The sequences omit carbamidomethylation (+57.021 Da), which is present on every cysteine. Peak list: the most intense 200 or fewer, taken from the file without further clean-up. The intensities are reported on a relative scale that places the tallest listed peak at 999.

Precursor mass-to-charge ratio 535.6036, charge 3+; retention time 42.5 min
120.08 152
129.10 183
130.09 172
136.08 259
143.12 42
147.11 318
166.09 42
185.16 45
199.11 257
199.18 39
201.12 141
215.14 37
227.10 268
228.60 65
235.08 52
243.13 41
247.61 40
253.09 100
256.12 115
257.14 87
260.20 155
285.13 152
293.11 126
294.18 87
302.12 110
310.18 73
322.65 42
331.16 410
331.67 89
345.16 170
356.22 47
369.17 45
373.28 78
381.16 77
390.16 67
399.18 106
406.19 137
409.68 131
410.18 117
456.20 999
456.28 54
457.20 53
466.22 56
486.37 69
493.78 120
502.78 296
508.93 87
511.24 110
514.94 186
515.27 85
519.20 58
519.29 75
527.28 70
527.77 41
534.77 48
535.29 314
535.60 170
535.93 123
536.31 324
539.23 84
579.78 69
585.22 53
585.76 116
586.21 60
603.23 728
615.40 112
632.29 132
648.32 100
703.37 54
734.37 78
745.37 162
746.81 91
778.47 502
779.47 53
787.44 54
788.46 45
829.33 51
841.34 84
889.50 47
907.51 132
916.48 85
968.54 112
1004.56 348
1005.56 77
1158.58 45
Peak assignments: 147.11 is y1 +K; 310.18 is y2 +Y; 787.44 is y6; 916.48 is y7 +E; 527.28 is y8^2 +H; 734.37 is y11^2 +DLW; 253.09 is b2 +HD; 345.16 is b5^2 +LWH; 409.68 is b6^2 +E; 466.22 is b7^2 +L; 579.78 is b9^2 +IN; 648.32 is b10^2 +H; 129.10 is y1-H2O; 130.09 is y1-NH3; 235.08 is b2-H2O; 535.60 is parent^3; 136.08 is Y immonium; 410.18 is b6^2 isotope; 527.77 is y8^2 isotope
Peptide call: HDLWHELINHYK
Match probability: 0.99
Modifications: none; Molecular formula: C75H105N21O19; Matched intensity: 20%; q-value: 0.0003

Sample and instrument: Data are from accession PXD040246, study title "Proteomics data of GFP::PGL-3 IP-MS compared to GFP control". The biological material was derived from Caenorhabditis elegans. Conditions of this sample: material: embryos; treatment: heat stress (26 °C); extract: GFP-Trap immunoprecipitation. The peptides result from digestion with trypsin. Spectra were acquired by HCD fragmentation; the instrument was Orbitrap Exploris 480.